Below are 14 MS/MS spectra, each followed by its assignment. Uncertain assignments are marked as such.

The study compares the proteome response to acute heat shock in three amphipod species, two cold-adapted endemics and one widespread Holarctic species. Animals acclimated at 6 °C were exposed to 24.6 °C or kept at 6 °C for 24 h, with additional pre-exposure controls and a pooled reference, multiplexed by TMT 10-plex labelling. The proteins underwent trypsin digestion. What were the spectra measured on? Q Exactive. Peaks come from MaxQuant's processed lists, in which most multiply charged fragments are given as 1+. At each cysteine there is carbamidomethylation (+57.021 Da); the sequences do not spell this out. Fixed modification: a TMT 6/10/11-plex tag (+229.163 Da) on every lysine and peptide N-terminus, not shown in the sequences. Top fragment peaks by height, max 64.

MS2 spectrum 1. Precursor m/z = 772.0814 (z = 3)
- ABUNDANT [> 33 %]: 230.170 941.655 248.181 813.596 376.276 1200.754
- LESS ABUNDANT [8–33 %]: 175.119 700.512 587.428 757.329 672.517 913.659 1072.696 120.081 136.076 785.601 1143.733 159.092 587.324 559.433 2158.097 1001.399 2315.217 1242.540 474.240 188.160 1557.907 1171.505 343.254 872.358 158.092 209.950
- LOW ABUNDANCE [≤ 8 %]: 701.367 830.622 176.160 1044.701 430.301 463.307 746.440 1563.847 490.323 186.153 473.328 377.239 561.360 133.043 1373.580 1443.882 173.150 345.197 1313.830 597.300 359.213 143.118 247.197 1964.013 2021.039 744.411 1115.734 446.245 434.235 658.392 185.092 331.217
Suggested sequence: KLLQMAGIEDCYTSAR
Conf.: 99%
Ion assignments: 230.17 = tag ion; 941.66 = b4+; 813.60 = b3+; 1200.75 = b7+; 175.12 = y1+; 700.51 = b2+; 587.43 = b1+; 757.33 = y6+; 672.52 = a2+; 913.66 = a4+; 1072.70 = b5+; 136.08 = immonium Y; 785.60 = a3+; 1143.73 = b6+; 559.43 = a1+; 1001.40 = y8+; 1242.54 = y11+; 1557.91 = b10+; 1171.51 = y10+; 872.36 = y7+; 158.09 = y1-NH3+; 1044.70 = a5+; 133.04 = immonium C(cam); 1373.58 = y12+; 1313.83 = b8+; 597.30 = y5+; 1115.73 = a6+; 434.24 = y4+

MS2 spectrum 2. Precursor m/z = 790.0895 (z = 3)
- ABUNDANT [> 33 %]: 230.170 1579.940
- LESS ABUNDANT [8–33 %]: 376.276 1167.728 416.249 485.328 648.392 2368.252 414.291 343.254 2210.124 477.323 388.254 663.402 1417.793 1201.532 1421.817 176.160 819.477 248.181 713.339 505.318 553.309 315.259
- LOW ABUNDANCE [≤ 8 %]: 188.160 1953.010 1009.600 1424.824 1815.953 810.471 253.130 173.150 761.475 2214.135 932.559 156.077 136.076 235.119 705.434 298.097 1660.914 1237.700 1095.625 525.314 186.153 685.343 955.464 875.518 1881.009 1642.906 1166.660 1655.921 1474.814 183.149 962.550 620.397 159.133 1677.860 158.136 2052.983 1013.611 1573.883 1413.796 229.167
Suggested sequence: WHCIEMDKFWTK
Conf.: 99%
Ion assignments: 230.17 = tag ion; 376.28 = y1+; 1167.73 = y5+; 416.25 = b1+; 2368.25 = p+; 477.32 = y2+; 388.25 = a1+; 663.40 = y3+; 1201.53 = b7+; 713.34 = b3+; 553.31 = b2+; 1953.01 = y11+; 1815.95 = y10+; 810.47 = y4+; 525.31 = a2+; 685.34 = a3+; 955.46 = b5+; 1655.92 = y9+; 1413.80 = y7+

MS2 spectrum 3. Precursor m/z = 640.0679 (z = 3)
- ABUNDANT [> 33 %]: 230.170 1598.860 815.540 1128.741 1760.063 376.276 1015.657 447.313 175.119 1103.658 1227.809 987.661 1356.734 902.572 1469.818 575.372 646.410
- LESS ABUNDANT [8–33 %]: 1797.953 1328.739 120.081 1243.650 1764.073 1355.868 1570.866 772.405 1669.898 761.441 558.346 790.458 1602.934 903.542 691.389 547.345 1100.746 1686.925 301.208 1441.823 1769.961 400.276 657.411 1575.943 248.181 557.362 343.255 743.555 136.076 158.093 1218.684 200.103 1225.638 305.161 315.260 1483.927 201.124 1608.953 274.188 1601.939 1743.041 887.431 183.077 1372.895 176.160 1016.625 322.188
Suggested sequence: LKDSLLVQQLFR
Conf.: 99%
Ion assignments: 230.17 = tag ion; 815.54 = b3+; 1128.74 = b6+; 1015.66 = b5+; 175.12 = y1+; 1103.66 = y9+; 1227.81 = b7+; 987.66 = a5+; 902.57 = b4+; 120.08 = immonium F; 1355.87 = b8+; 790.46 = y6+; 903.54 = y7+; 691.39 = y5+; 1100.75 = a6+; 1575.94 = y11+; 343.26 = b1+; 158.09 = y1-NH3+; 1218.68 = y10+; 305.16 = y2-NH3+; 315.26 = a1+; 1483.93 = b9+; 1016.63 = y8+; 322.19 = y2+

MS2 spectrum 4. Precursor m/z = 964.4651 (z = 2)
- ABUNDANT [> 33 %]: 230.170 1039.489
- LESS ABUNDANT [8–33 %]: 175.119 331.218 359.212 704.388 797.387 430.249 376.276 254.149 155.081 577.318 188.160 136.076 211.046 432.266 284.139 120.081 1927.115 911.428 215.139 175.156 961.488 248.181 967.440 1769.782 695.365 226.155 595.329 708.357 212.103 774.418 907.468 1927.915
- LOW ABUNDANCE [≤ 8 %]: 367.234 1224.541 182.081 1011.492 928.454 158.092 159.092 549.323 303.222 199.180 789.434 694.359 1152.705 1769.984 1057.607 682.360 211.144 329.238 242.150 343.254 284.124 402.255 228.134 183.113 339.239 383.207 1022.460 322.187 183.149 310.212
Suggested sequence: EAFMSGDQEPWVFR
Conf.: 99%
Ion assignments: 230.17 = tag ion; 175.12 = y1+; 331.22 = a1+; 359.21 = b1+; 704.39 = y5+; 430.25 = b2+; 577.32 = b3+; 120.08 = immonium F; 961.49 = y7+; 967.44 = b7+; 708.36 = b4+; 1927.92 = p+; 1224.54 = b9+; 158.09 = y1-NH3+; 159.09 = immonium W; 549.32 = a3+; 402.26 = a2+; 383.21 = internal PWV; 322.19 = y2+

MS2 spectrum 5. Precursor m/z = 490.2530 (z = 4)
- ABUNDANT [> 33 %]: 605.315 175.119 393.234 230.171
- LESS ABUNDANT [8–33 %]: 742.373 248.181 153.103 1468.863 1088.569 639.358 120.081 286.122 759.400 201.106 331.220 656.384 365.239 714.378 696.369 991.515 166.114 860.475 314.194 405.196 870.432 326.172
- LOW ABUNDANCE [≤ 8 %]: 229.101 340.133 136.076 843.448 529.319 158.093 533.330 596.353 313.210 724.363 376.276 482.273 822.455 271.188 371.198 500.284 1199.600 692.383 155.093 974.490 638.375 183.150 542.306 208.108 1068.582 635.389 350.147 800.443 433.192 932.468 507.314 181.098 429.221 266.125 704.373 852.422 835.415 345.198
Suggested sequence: YPDHQPMGFPLDRR
Conf.: 99%
Ion assignments: 605.32 = b3+; 175.12 = y1+; 393.23 = b1+; 230.17 = tag ion; 742.37 = b4+; 1088.57 = y9+; 639.36 = y5-NH3+; 120.08 = immonium F; 286.12 = internal PMG; 201.11 = internal PM-CO; 331.22 = y2+; 656.38 = y5+; 365.24 = a1+; 714.38 = a4+; 991.52 = y8+; 166.11 = y2++; 860.48 = y7+; 314.19 = y2-NH3+; 870.43 = b5+; 326.17 = internal PLD; 229.10 = internal PM; 136.08 = immonium Y; 843.45 = y7-NH3+; 158.09 = y1-NH3+; 313.21 = y2-H2O+; 724.36 = b4-H2O+; 482.27 = internal PLDR; 1199.60 = y10-NH3+; 974.49 = y8-NH3+; 638.38 = y5-H2O+; 542.31 = y4-NH3+; 350.15 = internal PDH; 433.19 = internal PMGF; 429.22 = y3-NH3+; 266.13 = internal HQ; 852.42 = b5-H2O+

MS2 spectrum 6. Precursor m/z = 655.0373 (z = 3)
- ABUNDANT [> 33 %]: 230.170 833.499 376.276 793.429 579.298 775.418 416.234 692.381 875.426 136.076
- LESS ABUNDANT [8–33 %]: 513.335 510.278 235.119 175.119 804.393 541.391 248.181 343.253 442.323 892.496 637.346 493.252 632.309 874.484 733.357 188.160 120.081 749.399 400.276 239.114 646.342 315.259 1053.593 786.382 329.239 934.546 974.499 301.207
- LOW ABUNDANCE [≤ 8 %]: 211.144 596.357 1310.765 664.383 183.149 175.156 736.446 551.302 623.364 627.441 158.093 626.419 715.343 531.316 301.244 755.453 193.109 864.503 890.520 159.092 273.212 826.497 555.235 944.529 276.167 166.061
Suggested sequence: ADYITVHTPLLPHTR
Conf.: 99%
Ion assignments: 230.17 = tag ion; 833.50 = y7+; 793.43 = b5+; 579.30 = b3+; 775.42 = b5-H2O+; 416.23 = b2+; 692.38 = b4+; 136.08 = immonium Y; 510.28 = y4+; 235.12 = internal PH; 175.12 = y1+; 892.50 = b6+; 493.25 = y4-NH3+; 874.48 = b6-H2O+; 239.11 = internal HT; 1053.59 = y9-H2O+; 934.55 = y8+; 301.21 = b1+; 211.14 = internal PL; 664.38 = a4+; 183.15 = internal PL-CO; 736.45 = y6+; 551.30 = a3+; 623.36 = y5+; 158.09 = y1-NH3+; 864.50 = a6+; 273.21 = a1+; 276.17 = y2+

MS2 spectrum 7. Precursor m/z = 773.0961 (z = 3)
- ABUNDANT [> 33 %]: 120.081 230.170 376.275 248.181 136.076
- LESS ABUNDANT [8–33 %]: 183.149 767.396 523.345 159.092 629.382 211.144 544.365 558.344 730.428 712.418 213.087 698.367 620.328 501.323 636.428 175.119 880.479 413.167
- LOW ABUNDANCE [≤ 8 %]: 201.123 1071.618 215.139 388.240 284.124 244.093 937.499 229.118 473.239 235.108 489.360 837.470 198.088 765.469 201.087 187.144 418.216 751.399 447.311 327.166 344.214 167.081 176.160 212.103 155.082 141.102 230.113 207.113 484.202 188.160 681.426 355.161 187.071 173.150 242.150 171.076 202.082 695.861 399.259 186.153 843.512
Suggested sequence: none found

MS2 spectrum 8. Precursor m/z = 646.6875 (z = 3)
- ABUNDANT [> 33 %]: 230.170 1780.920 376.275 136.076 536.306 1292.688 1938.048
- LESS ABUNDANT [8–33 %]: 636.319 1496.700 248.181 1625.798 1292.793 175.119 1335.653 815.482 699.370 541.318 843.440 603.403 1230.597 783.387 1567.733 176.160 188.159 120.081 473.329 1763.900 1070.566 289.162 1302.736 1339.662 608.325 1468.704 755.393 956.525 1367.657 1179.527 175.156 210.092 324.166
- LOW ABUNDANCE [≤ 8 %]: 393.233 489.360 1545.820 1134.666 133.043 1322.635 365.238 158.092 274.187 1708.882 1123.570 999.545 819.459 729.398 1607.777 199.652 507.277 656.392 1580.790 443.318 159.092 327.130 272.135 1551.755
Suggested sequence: YGGEFPTRPDNVK
Conf.: 50%
Other candidates: none of these, 50%
Ion assignments: 230.17 = tag ion; 376.28 = y1+; 136.08 = immonium Y; 1938.05 = p+; 636.32 = b4+; 783.39 = b5+; 120.08 = immonium F; 1302.74 = y9+; 608.33 = a4+; 755.39 = a5+; 393.23 = b1+; 1545.82 = y12+; 365.24 = a1+; 507.28 = b3+; 327.13 = internal PDN

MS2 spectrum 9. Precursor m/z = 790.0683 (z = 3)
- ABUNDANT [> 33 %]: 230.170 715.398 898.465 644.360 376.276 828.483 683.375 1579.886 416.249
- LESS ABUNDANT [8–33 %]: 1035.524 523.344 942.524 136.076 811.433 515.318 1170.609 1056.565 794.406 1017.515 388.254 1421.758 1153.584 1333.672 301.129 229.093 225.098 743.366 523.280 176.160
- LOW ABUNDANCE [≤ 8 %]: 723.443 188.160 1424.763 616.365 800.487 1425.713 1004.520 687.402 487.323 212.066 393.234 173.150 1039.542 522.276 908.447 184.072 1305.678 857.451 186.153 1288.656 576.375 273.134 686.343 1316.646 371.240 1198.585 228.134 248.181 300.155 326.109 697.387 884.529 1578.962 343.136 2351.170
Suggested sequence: WVEALNNNYHSQCFK
Conf.: 99%
Ion assignments: 230.17 = tag ion; 715.40 = b4+; 898.47 = y5+; 644.36 = b3+; 376.28 = y1+; 828.48 = b5+; 683.38 = y3+; 416.25 = b1+; 1035.52 = y6+; 523.34 = y2+; 942.52 = b6+; 136.08 = immonium Y; 811.43 = y4+; 515.32 = b2+; 1170.61 = b8+; 1056.57 = b7+; 794.41 = y4-NH3+; 1017.52 = y6-H2O+; 388.25 = a1+; 1153.58 = b8-NH3+; 1333.67 = b9+; 301.13 = internal YH; 229.09 = internal NN; 225.10 = internal HS; 616.37 = a3+; 800.49 = a5+; 687.40 = a4+; 487.32 = a2+; 1039.54 = b7-NH3+; 1305.68 = a9+; 273.13 = internal YH-CO; 1316.65 = b9-NH3+; 1198.59 = y7+; 228.13 = internal LN; 300.16 = internal VEA; 697.39 = b4-H2O+; 343.14 = internal NNN

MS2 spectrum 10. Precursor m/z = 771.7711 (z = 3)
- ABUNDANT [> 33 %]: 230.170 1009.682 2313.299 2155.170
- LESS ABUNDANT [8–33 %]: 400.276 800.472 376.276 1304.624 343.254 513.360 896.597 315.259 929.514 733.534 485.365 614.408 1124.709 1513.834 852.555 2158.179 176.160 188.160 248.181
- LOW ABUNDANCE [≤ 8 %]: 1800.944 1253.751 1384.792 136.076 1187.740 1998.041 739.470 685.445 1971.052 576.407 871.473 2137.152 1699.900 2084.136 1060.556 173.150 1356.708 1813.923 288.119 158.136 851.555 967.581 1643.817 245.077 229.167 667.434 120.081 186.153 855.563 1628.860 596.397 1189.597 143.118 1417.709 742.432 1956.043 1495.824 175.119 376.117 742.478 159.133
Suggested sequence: LGITADDMEEIYKK
Conf.: 99%
Ion assignments: 230.17 = tag ion; 1009.68 = y4+; 2313.30 = p+; 400.28 = b2+; 800.47 = b6+; 376.28 = y1+; 1304.62 = b10+; 343.25 = b1+; 513.36 = b3+; 896.60 = y3+; 315.26 = a1+; 733.53 = y2+; 485.37 = a3+; 614.41 = b4+; 1513.83 = y8+; 1800.94 = y11+; 136.08 = immonium Y; 685.45 = b5+; 1971.05 = y13+; 1699.90 = y10+; 288.12 = internal TAD; 667.43 = b5-H2O+; 1628.86 = y9+; 596.40 = b4-H2O+; 1417.71 = b11+; 1495.82 = y8-H2O+; 376.12 = internal DME

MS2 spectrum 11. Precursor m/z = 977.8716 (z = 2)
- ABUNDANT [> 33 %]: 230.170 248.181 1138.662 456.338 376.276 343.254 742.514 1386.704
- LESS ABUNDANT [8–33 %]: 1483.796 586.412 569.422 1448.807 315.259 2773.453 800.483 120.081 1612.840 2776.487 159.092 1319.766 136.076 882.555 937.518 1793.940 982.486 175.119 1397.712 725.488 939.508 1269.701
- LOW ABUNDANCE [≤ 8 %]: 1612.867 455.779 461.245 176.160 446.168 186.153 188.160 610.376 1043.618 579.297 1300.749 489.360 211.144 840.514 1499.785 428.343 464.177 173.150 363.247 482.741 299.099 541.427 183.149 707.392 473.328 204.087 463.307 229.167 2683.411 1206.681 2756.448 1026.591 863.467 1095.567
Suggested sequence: unknown

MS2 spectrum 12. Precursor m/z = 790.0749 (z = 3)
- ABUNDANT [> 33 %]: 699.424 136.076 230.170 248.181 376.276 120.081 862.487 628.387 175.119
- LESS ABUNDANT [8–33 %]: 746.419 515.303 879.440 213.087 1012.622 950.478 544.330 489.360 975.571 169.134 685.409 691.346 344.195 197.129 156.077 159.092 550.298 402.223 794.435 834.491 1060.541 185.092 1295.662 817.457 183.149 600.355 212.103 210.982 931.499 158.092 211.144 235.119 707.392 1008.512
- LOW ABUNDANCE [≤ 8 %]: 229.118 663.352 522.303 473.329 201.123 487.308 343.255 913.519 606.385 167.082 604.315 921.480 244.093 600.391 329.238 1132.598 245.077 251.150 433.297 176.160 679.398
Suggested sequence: DGLLAYLMSDENAPVFLDR
Conf.: 99%
Ion assignments: 699.42 = b5+; 136.08 = immonium Y; 230.17 = tag ion; 120.08 = immonium F; 862.49 = b6+; 628.39 = b4+; 175.12 = y1+; 746.42 = y6+; 515.30 = b3+; 975.57 = b7+; 169.13 = internal PV-CO; 344.20 = internal PVF; 197.13 = internal PV; 550.30 = y4+; 402.22 = b2+; 834.49 = a6+; 1060.54 = y9+; 817.46 = y7+; 931.50 = y8+; 158.09 = y1-NH3+; 229.12 = internal LD; 201.12 = internal LD-CO; 487.31 = a3+; 244.09 = internal EN; 600.39 = a4+; 245.08 = internal DE

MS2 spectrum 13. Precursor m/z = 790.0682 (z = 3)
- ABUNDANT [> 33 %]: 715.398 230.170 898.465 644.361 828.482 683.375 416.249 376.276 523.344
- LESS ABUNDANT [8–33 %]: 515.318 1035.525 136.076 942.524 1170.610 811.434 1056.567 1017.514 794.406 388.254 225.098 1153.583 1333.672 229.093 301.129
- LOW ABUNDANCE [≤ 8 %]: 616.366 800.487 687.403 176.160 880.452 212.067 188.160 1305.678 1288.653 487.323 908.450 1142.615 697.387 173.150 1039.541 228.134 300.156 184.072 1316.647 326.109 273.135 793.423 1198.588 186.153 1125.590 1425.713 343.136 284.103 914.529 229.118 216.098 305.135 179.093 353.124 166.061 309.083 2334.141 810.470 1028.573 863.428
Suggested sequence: WVEALNNNYHSQCFK
Conf.: 99%
Ion assignments: 715.40 = b4+; 230.17 = tag ion; 898.47 = y5+; 644.36 = b3+; 828.48 = b5+; 683.38 = y3+; 416.25 = b1+; 376.28 = y1+; 523.34 = y2+; 515.32 = b2+; 1035.53 = y6+; 136.08 = immonium Y; 942.52 = b6+; 1170.61 = b8+; 811.43 = y4+; 1056.57 = b7+; 1017.51 = y6-H2O+; 794.41 = y4-NH3+; 388.25 = a1+; 225.10 = internal HS; 1153.58 = b8-NH3+; 1333.67 = b9+; 229.09 = internal NN; 301.13 = internal YH; 616.37 = a3+; 800.49 = a5+; 687.40 = a4+; 880.45 = y5-H2O+; 1305.68 = a9+; 487.32 = a2+; 1142.62 = a8+; 697.39 = b4-H2O+; 1039.54 = b7-NH3+; 228.13 = internal LN; 300.16 = internal VEA; 1316.65 = b9-NH3+; 273.14 = internal YH-CO; 793.42 = y4-H2O+; 1198.59 = y7+; 343.14 = internal NNN; 914.53 = a6+; 229.12 = internal VE; 216.10 = internal SQ; 810.47 = b5-H2O+; 1028.57 = a7+

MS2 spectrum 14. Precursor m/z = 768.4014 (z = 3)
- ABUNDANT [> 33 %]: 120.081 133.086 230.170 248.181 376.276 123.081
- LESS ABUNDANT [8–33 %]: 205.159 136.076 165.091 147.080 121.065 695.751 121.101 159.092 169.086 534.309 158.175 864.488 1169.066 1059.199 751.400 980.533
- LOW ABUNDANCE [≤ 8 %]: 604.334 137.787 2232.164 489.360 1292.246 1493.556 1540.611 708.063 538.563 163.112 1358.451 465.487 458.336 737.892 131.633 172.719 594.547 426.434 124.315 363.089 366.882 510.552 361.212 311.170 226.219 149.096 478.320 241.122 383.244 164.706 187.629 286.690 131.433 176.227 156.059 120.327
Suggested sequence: MIM[Oxidation]DTQAHTNPNNTIK
Conf.: 30%
Other candidates: none of these, 70%
Ion assignments: 230.17 = tag ion; 376.28 = y1+; 489.36 = y2+; 361.21 = b1+